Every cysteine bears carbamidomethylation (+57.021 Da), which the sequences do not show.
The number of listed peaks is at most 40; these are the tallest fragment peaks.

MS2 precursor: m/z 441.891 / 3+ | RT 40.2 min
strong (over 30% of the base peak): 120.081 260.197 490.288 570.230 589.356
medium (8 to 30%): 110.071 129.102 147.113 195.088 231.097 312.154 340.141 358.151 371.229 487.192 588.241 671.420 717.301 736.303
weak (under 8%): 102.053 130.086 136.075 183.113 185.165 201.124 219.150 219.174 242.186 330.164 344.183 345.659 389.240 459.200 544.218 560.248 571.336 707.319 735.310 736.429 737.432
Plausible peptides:
1) HGYETFVTELK: 99%
Mods: none; Calculated mass: 1322.6507 Da; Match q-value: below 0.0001; Organism: Sordaria macrospora; Measured neutral mass: 1322.651 Da; Residues whose order the peaks leave open: H1-G2
Annotation: 120.081 immonium F, 490.288 y4+, 260.197 y2+, 589.356 y5+, 570.230 b5-H2O+, 588.241 b5+, 487.192 b4+, 195.088 b2+, 358.151 b3+, 231.097 internal ET, 110.071 immonium H, 147.113 y1+, 129.102 y1-H2O+, 312.154 internal VTE-H2O, 340.141 b3-H2O+, 717.301 b6-H2O+, 371.229 y3-H2O+, 330.164 internal VTE, 735.310 b6+, 130.086 y1-NH3+, 389.240 y3+, 183.113 internal VT-H2O, 459.200 a4+, 242.186 y2-H2O+, 136.075 immonium Y, 707.319 a6+, 560.248 a5+, 201.124 internal VT, 344.183 internal TEL, 736.429 y6+

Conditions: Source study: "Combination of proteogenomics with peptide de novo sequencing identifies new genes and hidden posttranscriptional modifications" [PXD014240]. Source organism: Sordaria macrospora. Conditions of this sample: strain: R19027 (wild type); genotype: wild type; genome: PRJNA391581; material: mycelium; time: 7 days; medium: BMM liquid medium; method: trypsin digestion, pH 8. The sample was digested using trypsin.